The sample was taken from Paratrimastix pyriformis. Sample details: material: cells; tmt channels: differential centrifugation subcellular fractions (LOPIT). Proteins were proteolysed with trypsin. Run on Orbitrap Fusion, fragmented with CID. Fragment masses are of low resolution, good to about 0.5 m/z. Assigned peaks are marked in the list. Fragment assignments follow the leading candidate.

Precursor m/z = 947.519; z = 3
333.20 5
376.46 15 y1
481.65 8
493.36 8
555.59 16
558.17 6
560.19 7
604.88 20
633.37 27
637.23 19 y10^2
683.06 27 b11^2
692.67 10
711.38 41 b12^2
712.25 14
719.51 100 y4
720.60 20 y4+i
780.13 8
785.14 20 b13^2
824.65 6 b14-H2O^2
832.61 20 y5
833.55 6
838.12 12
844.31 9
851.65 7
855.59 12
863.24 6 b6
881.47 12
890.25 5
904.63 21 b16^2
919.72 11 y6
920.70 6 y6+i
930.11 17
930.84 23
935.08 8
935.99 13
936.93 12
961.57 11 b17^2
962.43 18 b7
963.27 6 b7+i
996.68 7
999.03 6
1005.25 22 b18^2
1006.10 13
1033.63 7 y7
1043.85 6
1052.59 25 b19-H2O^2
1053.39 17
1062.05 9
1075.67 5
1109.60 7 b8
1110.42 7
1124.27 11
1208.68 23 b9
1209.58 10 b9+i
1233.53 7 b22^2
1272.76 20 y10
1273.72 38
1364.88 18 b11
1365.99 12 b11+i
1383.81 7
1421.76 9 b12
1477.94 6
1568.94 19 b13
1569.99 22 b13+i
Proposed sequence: (tmt)-DQGFDAVFVGVGFPAANSIPVFK(tmt)
Certainty: high, 99%
Close rivals: none in contention
Mods: a TMT 6/10/11-plex tag on the N-terminus and a TMT 6/10/11-plex tag on K23
Monoisotopic mass: 2839.5314 Da
Share of listed intensity explained: 58%
Bonds covered: 12 of 22
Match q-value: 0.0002
From protein: dihydropyrimidine dehydrogenase (NADP(+)) (PAPYR_2780, A0ABQ8UP25)
Species: Paratrimastix pyriformis
Measured neutral mass: 2839.535 Da
Order not fixed by the main ion series: D1-A6, G10-V11, P14-A16, P20-F22